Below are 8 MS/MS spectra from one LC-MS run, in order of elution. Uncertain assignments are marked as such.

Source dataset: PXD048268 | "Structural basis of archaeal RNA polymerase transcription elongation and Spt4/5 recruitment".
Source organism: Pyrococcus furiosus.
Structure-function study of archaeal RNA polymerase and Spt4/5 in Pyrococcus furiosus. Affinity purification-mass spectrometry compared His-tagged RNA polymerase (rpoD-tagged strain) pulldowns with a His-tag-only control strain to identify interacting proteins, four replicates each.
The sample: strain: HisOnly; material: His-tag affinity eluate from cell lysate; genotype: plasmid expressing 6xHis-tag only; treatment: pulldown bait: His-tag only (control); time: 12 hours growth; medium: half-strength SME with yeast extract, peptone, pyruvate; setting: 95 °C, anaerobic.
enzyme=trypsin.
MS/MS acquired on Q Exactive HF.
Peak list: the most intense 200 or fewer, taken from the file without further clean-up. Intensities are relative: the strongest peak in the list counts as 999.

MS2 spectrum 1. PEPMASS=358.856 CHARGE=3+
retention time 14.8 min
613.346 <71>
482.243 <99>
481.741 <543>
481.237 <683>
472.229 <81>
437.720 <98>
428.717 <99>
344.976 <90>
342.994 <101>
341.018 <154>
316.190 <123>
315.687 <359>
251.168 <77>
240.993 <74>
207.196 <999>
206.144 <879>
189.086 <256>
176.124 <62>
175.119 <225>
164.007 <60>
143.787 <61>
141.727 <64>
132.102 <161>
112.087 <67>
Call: ISEDEVARR (near certain, 99%)
Bond coverage: 5 of 8
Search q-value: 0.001
Protein: Uncharacterized protein (PF1372, Q8U155)
Residues: 16-24
Protein's organism: Pyrococcus furiosus
Peak labels:
m/z 112.09: imm(R-NH3)
m/z 175.12: y1
m/z 176.12: y1 M+1
m/z 251.17: y4 2+
m/z 315.69: y5 2+
m/z 316.19: y5 2+ M+1
m/z 428.72: y7-H2O 2+
m/z 437.72: y7 2+
m/z 472.23: y8-H2O 2+
m/z 481.24: y8 2+
m/z 481.74: y8 2+ M+1
m/z 482.24: y8 2+ M+2
m/z 613.35: y5-NH3

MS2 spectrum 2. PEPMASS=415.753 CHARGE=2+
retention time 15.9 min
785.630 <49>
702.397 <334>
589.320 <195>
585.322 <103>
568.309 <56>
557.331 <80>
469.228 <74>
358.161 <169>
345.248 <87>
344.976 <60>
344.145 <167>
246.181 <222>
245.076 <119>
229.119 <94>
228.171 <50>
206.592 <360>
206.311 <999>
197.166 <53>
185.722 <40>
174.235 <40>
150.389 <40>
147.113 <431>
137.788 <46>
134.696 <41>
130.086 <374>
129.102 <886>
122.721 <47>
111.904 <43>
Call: KLDEVVK (near certain, 99%)
Bond coverage: 5 of 6
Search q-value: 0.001
Protein: Vitamin B12-dependent ribonucleoside-diphosphate reductase (rnr, E7FHX6)
Residues: 39-45
Protein's organism: Pyrococcus furiosus
Peak labels:
m/z 129.10: y1-H2O
m/z 130.09: y1-NH3
m/z 147.11: y1
m/z 228.17: y2-H2O
m/z 246.18: y2
m/z 344.15: int DEV
m/z 345.25: y3
m/z 358.16: int LDE
m/z 469.23: b4-NH3
m/z 557.33: a5
m/z 585.32: b5
m/z 589.32: y5
m/z 702.40: y6

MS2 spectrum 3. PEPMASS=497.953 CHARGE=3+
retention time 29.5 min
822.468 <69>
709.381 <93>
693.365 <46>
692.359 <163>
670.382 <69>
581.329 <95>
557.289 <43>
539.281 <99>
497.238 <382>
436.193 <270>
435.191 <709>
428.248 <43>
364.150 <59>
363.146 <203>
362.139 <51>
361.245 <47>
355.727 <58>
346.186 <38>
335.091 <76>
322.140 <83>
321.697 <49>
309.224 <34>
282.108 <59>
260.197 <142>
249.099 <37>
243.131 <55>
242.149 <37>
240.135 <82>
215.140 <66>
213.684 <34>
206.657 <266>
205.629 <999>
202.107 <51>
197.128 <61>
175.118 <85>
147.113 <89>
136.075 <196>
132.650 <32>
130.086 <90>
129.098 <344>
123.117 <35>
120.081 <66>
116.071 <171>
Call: LEKEGIIQGYTIK (near certain, 99%)
Bond coverage: 8 of 12
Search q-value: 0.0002
Peak labels:
m/z 130.09: y1-NH3
m/z 136.08: imm(Y)
m/z 147.11: y1
m/z 215.14: a2
m/z 243.13: b2
m/z 260.20: y2
m/z 322.14: int GYT
m/z 346.19: y6-H2O 2+
m/z 361.25: y3
m/z 428.25: int KEGI
m/z 539.28: b5-H2O
m/z 557.29: b5
m/z 581.33: y5
m/z 670.38: b6
m/z 692.36: y6-NH3
m/z 693.37: y6-NH3 M+1
m/z 709.38: y6
m/z 822.47: y7

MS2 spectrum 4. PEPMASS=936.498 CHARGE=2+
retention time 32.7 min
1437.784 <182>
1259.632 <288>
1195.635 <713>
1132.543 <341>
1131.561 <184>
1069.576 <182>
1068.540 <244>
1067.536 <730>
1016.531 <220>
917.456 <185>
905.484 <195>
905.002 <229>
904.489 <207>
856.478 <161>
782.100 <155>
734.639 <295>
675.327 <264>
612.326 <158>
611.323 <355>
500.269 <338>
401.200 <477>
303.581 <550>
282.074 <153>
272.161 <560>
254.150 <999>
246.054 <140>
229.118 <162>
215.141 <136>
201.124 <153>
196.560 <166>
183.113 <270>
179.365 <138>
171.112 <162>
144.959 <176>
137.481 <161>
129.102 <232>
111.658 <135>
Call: VTAVEIKDVELPAGM[Oxidation]QR (near certain, 99%)
Bond coverage: 8 of 16
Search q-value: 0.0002
Protein: Prokaryotic stomatin (PF1534, Q8U0Q1)
Residues: 158-174
Protein's organism: Pyrococcus furiosus
Peak labels:
m/z 183.11: b2-H2O
m/z 201.12: b2
m/z 254.15: b3-H2O
m/z 272.16: b3
m/z 500.27: b5
m/z 611.32: y6-CH4SO
m/z 612.33: y6-CH4SO M+1
m/z 675.33: y6
m/z 856.48: b8
m/z 917.46: y8
m/z 1016.53: y9
m/z 1131.56: y10
m/z 1259.63: y11

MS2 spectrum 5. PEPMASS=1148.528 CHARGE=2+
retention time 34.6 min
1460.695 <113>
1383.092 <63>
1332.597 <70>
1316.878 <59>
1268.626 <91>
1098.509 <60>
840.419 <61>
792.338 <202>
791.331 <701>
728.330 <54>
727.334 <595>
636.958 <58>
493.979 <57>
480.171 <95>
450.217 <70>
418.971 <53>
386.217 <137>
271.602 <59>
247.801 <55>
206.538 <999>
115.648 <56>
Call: ISDNYGSVQGLEEIPEDM[Oxidation]QR (toss-up, 60%) or other (toss-up, 40%)
Peak labels:
m/z 386.22: y3-CH4SO
m/z 450.22: y3
m/z 480.17: int SDNY
m/z 727.33: y6-CH4SO
m/z 791.33: y6
m/z 792.34: y6 M+1
m/z 840.42: y7-CH4SO
m/z 1098.51: y9-CH4SO
m/z 1332.60: y11
m/z 1460.70: y12

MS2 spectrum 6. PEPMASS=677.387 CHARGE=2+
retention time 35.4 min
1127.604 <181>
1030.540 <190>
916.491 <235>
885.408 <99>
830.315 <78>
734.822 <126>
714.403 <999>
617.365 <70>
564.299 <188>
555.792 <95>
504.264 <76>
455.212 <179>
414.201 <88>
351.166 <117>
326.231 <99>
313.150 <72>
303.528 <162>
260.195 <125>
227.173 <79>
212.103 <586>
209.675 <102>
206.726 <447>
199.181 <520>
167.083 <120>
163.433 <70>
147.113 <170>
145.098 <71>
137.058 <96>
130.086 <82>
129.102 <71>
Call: IIPNTTPLDEIK (near certain, 99%)
Bond coverage: 7 of 11
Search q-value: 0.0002
Protein: GMP synthase [glutamine-hydrolyzing] subunit A (guaAA, Q8U0R9)
Residues: 28-39
Protein's organism: Pyrococcus furiosus
Peak labels:
m/z 129.10: y1-H2O
m/z 130.09: y1-NH3
m/z 147.11: y1
m/z 199.18: a2
m/z 212.10: int PN
m/z 227.17: b2
m/z 260.20: y2
m/z 313.15: int PNT
m/z 455.21: int PLDE
m/z 504.26: y4
m/z 555.79: y10-NH3 2+
m/z 564.30: y10 2+
m/z 714.40: y6
m/z 916.49: y8
m/z 1030.54: y9
m/z 1127.60: y10

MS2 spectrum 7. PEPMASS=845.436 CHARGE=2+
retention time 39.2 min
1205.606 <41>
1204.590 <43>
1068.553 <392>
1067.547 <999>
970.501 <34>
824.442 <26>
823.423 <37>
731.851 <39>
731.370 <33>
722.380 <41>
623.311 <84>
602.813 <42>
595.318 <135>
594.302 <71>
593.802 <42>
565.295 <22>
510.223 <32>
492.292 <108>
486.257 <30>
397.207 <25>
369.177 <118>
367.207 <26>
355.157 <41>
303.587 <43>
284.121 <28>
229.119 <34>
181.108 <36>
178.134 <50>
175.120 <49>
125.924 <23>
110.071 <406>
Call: LDVSAHPFTTEFGIR (near certain, 99%)
Bond coverage: 8 of 14
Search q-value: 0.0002
Protein: Thermostable carboxypeptidase 1 (PF0456, Q8U3L0)
Residues: 233-247
Protein's organism: Pyrococcus furiosus
Peak labels:
m/z 110.07: imm(H)
m/z 175.12: y1
m/z 229.12: b2
m/z 397.21: b4-H2O
m/z 486.26: b5
m/z 492.29: y4
m/z 593.80: y10-H2O 2+
m/z 594.30: y10-NH3 2+
m/z 595.32: a6
m/z 602.81: y10 2+
m/z 623.31: b6
m/z 722.38: y6
m/z 731.37: y13 2+
m/z 823.42: y7
m/z 970.50: y8
m/z 1067.55: y9
m/z 1068.55: y9 M+1
m/z 1204.59: y10

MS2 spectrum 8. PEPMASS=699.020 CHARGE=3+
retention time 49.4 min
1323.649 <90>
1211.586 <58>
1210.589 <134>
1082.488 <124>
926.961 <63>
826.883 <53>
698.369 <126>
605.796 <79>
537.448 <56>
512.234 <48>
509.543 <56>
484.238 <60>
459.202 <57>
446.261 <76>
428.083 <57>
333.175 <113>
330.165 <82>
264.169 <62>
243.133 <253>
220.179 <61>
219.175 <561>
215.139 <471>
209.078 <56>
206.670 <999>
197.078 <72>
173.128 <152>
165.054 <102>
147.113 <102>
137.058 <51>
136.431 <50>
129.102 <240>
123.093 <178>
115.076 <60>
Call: IESIEEAIKDTFSGELGEK (very likely, 90%)
Bond coverage: 8 of 18
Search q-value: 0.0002
Protein: Pyruvate/ketoisovalerate oxidoreductases common subunit gamma (porG, Q51799)
Residues: 150-168
Protein's organism: Pyrococcus furiosus
Peak labels:
m/z 129.10: y1-H2O
m/z 147.11: y1
m/z 215.14: a2
m/z 243.13: b2
m/z 330.17: b3
m/z 333.18: y3
m/z 446.26: y4
m/z 484.24: y9 2+
m/z 605.80: y11 2+
m/z 926.96: y17 2+
m/z 1082.49: y10
m/z 1210.59: y11
m/z 1211.59: y11 M+1